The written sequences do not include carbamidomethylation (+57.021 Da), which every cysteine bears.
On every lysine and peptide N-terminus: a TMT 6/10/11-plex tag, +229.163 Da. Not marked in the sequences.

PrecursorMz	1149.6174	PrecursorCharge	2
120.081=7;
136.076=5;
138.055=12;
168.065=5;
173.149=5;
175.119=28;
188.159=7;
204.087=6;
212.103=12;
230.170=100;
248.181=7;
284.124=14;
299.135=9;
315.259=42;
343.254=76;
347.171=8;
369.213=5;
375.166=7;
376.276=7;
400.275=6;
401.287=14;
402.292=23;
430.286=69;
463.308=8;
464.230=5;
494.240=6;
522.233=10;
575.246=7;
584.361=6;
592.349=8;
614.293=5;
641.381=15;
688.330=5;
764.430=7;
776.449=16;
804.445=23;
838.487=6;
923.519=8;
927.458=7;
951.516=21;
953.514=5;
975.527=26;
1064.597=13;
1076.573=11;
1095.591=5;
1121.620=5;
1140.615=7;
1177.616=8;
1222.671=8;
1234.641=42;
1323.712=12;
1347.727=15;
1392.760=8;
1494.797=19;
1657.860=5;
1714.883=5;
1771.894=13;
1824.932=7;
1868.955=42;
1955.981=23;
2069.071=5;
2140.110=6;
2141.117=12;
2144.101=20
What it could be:
* LSPGGYFIGTTPNSFELIR (99%)
Mods: only the fixed ones | Calculated mass: 2297.2259 Da | Precursor error: -2.4 ppm | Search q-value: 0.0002 | Source protein: mRNA cap guanine-N(7) methyltransferase (RNMT, O43148) | Position in protein: 308-326 | Taxon: Homo sapiens | Order taken from the database: P12-N13, S14-E16
Peak annotations:
120.081	Imm-F
136.076	Imm-Y
175.119	y1
212.103	int PN
230.170	intact tag
299.135	int PNS
315.259	a1
343.254	b1
375.166	int PGGY
401.287	y3
402.292	a2
430.286	b2
522.233	int PGGYF
575.246	int PNSFE
584.361	b4
641.381	b5
688.330	int PNSFEL
764.430	y6
776.449	a6
804.445	b6
923.519	a7
951.516	b7
975.527	y8
1064.597	b8
1076.573	y9
1121.620	b9
1140.615	precursor-H2O^2
1177.616	y10
1222.671	b10
1234.641	y11
1323.712	b11
1347.727	y12
1494.797	y13
1657.860	y14
1714.883	y15
1771.894	y16
1868.955	y17
1955.981	y18

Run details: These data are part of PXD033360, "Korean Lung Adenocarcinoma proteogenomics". The sample originates from Homo sapiens. Recorded for this sample: material: lung tissue; clinical group: never-smoker lung adenocarcinoma without EGFR or ALK alteration; extract: tryptic peptides, high-pH reversed-phase fraction, global proteome; fraction: 19. Enzymatic digestion was performed using trypsin. MS instrument: Q Exactive | fragmentation: HCD.